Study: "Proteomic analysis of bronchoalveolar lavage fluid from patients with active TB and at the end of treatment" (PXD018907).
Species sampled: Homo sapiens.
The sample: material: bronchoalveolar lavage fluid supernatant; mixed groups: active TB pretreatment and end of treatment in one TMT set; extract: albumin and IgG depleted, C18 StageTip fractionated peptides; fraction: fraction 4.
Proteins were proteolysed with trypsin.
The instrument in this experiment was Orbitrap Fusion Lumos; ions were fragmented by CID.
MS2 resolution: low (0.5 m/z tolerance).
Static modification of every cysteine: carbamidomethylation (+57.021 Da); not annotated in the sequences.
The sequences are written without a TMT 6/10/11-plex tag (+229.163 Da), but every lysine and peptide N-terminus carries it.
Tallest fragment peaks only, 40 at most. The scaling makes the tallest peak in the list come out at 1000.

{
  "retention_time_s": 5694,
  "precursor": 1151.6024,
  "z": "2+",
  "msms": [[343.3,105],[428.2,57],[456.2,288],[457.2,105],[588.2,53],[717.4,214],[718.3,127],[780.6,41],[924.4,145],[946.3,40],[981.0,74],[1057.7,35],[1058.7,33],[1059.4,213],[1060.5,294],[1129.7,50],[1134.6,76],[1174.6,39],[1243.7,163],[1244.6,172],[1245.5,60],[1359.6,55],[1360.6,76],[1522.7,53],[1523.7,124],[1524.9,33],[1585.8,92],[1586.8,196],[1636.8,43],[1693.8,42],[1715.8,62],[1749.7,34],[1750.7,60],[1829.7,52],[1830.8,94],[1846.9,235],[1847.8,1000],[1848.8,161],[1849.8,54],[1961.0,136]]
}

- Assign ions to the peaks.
  588.2  y_4
717.4  y_5 +E
946.3  y_7 +ND
1059.4  y_8 +L
1174.6  y_9 +D
1359.6  y_11 +NA
1522.7  y_12 +Y
1749.7  y_15 +GGI
1846.9  y_16 +P
924.4  y_16(2+)
343.3  b_1 +I
456.2  b_2 +I
780.6  b_6
1057.7  b_8 +YN
1243.7  b_10 +AD
1585.8  b_13 +LND
428.2  a_2
457.2  b_2 13C
718.3  y_5 13C

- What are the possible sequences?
  IIPGGIYNADLNDEWVQR
Reliability: very strong, 99%

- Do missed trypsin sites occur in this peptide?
  Zero missed sites.

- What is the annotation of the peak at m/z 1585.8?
  m/z 1585.8 represents b_13, namely the first 13 residues (IIPGGIYNADLND), charge 1+.